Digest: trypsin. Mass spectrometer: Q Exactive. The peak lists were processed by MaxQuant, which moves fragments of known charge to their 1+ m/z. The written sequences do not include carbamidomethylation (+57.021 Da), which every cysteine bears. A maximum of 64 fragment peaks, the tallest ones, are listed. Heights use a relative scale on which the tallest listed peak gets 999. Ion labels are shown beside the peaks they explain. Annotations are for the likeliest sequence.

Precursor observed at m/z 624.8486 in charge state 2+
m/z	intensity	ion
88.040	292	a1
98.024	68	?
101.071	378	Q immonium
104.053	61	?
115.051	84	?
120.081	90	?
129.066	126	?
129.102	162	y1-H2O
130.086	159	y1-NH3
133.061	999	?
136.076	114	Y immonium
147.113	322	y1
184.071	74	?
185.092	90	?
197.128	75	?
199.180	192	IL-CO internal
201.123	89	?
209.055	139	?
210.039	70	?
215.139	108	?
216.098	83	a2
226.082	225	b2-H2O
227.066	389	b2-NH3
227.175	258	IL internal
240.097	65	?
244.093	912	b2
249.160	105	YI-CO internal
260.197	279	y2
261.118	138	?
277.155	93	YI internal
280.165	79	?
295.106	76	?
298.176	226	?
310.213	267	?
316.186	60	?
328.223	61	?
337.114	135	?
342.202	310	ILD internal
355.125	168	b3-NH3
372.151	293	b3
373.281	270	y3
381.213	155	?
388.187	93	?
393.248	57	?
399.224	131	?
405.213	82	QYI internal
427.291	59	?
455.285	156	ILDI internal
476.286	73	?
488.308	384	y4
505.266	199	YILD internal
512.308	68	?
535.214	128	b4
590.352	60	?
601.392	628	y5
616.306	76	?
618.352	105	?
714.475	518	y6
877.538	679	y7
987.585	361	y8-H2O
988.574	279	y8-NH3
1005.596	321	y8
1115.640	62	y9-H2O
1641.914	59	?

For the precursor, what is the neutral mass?
1247.683 Da, where the mass equals 2 times (m/z − 1.00728).

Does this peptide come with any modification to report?
Modifications to report: none.

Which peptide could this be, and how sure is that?
  DQQYILDILK - 0.90

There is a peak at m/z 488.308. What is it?
The ion at m/z 488.308 is y4, corresponding to the last 4 residues (DILK), charge 1+.

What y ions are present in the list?
y1, y2, y3, y4, y5, y6, y7 and y8.

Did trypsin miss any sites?
No missed sites.